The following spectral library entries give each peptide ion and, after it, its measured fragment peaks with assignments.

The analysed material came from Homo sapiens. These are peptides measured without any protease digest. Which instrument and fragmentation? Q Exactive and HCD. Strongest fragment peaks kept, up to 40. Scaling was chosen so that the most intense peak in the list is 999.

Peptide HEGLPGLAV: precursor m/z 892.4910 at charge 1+
70.066 63 imm P
72.081 69 imm V
73.066 455
75.045 169
84.081 67
86.097 168 imm L/I
99.167 54
104.071 66
110.072 159 imm H
120.081 48
122.081 75
129.102 106
131.070 142
147.102 962
149.081 123
203.127 76
221.138 60
267.109 169 b2
268.166 101 internal GLP
279.138 49
303.228 53
324.130 128 b3
339.203 147 internal PGLA
409.220 338 a4
437.215 999 b4
438.273 70
456.282 810 y5
552.807 139
553.310 80
559.319 58
559.819 62
569.371 60 y6
577.827 49
591.289 76 b6
676.378 96 a7
704.372 264 b7
728.326 64
747.415 52 a8
775.409 227 b8
874.483 88 prec-H2O
Probability: 0.99

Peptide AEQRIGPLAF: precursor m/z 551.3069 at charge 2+
84.045 81 imm E-H2O
84.081 122
86.097 999 imm L/I
101.071 80 imm Q
102.055 99 imm E
104.071 87
110.072 103
119.049 202
120.081 486 imm F
122.081 100
129.102 300
131.071 60
132.102 251
136.076 107
147.102 197
166.086 416 y1
173.092 106 a2
189.087 58
201.087 102 b2
201.124 116
215.139 110
217.082 103
219.134 100
237.124 195 y2
243.134 144
376.707 77 b7(2+)
419.254 163
433.250 63 b8(2+)
454.766 61
485.245 61 b4
542.303 86 prec-H2O(2+)
655.352 103 b6
694.428 87
807.510 83
837.480 65
858.517 71
865.489 216 b8
901.527 69 y8
908.533 55 a9
936.527 178 b9
Probability: 0.99

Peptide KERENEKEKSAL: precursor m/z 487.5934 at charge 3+
102.055 52 imm E
110.072 109
129.102 442
132.102 255 y1
159.076 65 internal SA
203.139 108 y2
240.134 105 b2-H2O
379.698 261
432.220 67
434.565 57
437.262 76
438.222 230
443.898 157
449.222 48 b7-NH3(2+)
449.898 72
466.584 118
468.873 80
470.234 56
472.255 117
472.799 287
475.916 145
476.247 196
477.759 50
478.762 94
479.243 141
481.590 159 prec-H2O(3+)
481.921 999 prec-NH3(3+)
503.283 61
522.260 54 b8(2+)
547.310 88 y5
586.309 78 b9(2+)
601.295 47
602.314 49 y10(2+)
629.824 51 b10(2+)
656.830 84 b11-NH3(2+)
665.342 134 b11(2+)
665.838 165 b11(2+) 13C
666.840 167 y11(2+)
674.346 104
786.371 66 b6
Probability: 0.99

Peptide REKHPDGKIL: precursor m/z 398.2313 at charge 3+
84.081 96 imm K-NH3
86.097 999 imm L/I
104.071 58
110.072 154 imm H
129.102 203
132.102 547 y1
186.124 120 internal GK
231.124 132
242.150 54
245.186 62 y2
254.161 62
262.159 90
267.151 489 b4-H2O(2+)
276.156 80 b4(2+)
286.152 70 b2
298.691 78
303.178 96
321.694 506 y6(2+)
345.201 197
354.533 75
360.538 63
380.192 58
382.195 86 b6(2+)
382.897 200
392.557 52 prec-NH3(3+)
410.705 57 b7(2+)
414.245 193 b3
430.304 51 y4
474.754 559 b8(2+)
493.278 69
511.287 135 internal PDGKI
517.303 112
522.292 212 b9-H2O(2+)
523.310 129 a4
531.297 293 b9(2+)
533.296 114 b4-H2O
540.301 278
545.333 72 y5
551.305 501 b4
642.384 113 y6
Probability: 0.99

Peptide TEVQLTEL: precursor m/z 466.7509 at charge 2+
72.082 47 imm V
74.061 88 a1
84.045 97 imm E-H2O
86.097 999 imm L/I
102.055 368 imm E
123.117 35
132.102 748 y1
155.082 51
173.092 264
197.128 128 internal LT-H2O
201.087 231
202.107 37
203.103 94 a2
213.087 45 b2-H2O
215.139 44 internal LT
231.098 249 b2
243.133 406 y2-H2O
258.145 154
261.145 62 y2
269.150 42
326.171 41
327.676 51
341.182 58
344.181 36 y3-H2O
362.191 54 y3
369.175 43
371.231 43
412.219 41
413.204 35
430.230 89 a4
440.213 41 b4-H2O
454.266 52
458.224 108 b4
470.226 32
541.264 66
543.315 40 a5
571.308 47 b5
583.307 44
636.336 37
654.346 65 b6-H2O
Probability: 0.85